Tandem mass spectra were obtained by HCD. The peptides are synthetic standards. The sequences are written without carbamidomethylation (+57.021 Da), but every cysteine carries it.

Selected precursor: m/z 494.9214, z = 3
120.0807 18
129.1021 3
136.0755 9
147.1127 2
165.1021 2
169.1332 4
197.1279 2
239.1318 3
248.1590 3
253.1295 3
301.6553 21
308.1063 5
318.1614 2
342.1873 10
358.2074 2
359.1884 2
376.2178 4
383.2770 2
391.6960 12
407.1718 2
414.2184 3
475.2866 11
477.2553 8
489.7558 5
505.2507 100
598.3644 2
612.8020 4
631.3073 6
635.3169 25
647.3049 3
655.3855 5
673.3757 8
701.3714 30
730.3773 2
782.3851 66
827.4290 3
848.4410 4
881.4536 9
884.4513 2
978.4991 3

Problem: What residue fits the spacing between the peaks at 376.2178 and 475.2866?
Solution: Gap of 99.0688 observed, consistent with residue mass 99.0684 for valine (V).

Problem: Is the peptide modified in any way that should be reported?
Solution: No.

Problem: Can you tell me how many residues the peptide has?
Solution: 12 amino acid residues.

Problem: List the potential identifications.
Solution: RANYPVFCVQTK 99%

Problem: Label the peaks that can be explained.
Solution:
y1 +K 147.1127
y2 +T 248.1590
y3 +Q 376.2178
y4 +V 475.2866
y5 +C 635.3169
y5²⁺ 318.1614
y6 +F 782.3851
y6²⁺ 391.6960
y7 +V 881.4536
y8 +P 978.4991
y8²⁺ 489.7558
b3 +RAN 342.1873
b4 +Y 505.2507
b4²⁺ 253.1295
b5²⁺ +P 301.6553
b6 +V 701.3714
b7 +F 848.4410
y1-H2O 129.1021
y3-H2O 358.2074
y3-NH3 359.1884
a4 477.2553
a6 673.3757
internal-PV-CO 169.1332
internal-PV 197.1279
internal-FC 308.1063
internal-VFC 407.1718
immonium F 120.0807
immonium Y 136.0755